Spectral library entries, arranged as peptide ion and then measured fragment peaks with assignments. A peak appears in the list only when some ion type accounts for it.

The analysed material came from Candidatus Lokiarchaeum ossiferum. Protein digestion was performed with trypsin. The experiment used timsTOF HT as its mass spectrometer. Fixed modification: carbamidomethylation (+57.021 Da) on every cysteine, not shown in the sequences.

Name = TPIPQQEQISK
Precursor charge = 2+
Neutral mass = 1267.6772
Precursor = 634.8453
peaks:
1070.60,7 y9
1035.55,8 b9
957.50,100 y8
732.39,8 y6
724.37,4 PQQEQI internal
584.33,5 y10^2
535.79,34 y9^2
483.22,5 PQQE internal
479.26,44 y8^2
430.73,5 y7^2
312.19,22 b3
234.14,6 y2
//
Confidence: very high, 99%

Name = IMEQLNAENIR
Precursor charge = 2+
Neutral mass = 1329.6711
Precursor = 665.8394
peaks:
1086.55,100 y9
957.52,72 y8
940.50,16 y8-NH3
829.46,60 y7
716.37,83 y6
615.32,12 b5
609.30,13 y10^2
602.33,36 y5
587.32,10 a5
531.29,27 y4
502.23,8 b4
474.24,13 a4
402.24,10 y3
374.18,13 b3
371.19,15 EQL internal
//
Confidence: very high, 99%